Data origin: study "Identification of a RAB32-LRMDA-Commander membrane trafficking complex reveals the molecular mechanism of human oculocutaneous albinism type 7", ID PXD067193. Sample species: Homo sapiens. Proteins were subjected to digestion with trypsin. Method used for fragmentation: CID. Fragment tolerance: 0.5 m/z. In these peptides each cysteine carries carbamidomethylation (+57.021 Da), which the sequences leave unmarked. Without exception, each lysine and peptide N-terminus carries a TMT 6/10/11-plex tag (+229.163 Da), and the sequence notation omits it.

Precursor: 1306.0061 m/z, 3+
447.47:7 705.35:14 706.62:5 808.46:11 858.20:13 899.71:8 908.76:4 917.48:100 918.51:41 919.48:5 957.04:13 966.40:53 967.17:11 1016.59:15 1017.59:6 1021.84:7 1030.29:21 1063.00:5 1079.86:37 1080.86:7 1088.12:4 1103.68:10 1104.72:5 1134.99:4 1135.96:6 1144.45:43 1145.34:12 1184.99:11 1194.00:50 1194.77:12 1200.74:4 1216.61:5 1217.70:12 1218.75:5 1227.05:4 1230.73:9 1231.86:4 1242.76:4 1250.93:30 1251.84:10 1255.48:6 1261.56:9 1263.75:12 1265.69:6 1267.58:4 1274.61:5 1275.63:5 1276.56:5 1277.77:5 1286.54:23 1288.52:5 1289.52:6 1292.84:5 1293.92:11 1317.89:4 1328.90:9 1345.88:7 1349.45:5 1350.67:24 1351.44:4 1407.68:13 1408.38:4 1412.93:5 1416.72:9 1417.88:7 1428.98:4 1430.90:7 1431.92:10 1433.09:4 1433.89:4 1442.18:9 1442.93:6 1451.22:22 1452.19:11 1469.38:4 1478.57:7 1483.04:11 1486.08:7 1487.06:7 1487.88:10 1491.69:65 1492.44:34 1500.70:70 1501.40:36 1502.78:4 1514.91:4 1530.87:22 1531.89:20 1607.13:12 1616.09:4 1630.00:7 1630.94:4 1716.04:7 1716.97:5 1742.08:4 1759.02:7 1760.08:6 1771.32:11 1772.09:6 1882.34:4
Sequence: QKQEEESLGQVTDQVEVNAQNSVPDEEAK
Confidence: secure
Mods: only the fixed ones
Calculated mass: 3914.9954 Da
Precursor mass error: +0.3 ppm
Matched intensity: 57%
Cleavages seen: 20 of 28
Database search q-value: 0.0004
Stretches of unproven order: Q1-E5, T12-D13, P24-D25, A28-K29
Peaks accounted for:
  447.47 y2
  705.35 y4
  808.46 b10++
  858.20 b11++
  917.48 y6
  918.51 y6 isotope
  966.40 b13++
  1016.59 y7
  1017.59 y7 isotope
  1030.29 b14++
  1079.86 b15++
  1103.68 y8
  1104.72 y8 isotope
  1144.45 b16++
  1194.00 b17++
  1217.70 y9
  1218.75 y9 isotope
  1230.73 b6
  1231.86 b6 isotope
  1250.93 b18++
  1286.54 b19++
  1317.89 b7
  1350.67 b20++
  1408.38 y24++
  1416.72 y11
  1417.88 y11 isotope
  1430.90 b8
  1451.22 b22++
  1487.88 b9
  1500.70 b23++
  1530.87 y12
  1531.89 y12 isotope
  1630.00 y13
  1630.94 y13 isotope
  1759.02 y14
  1760.08 y14 isotope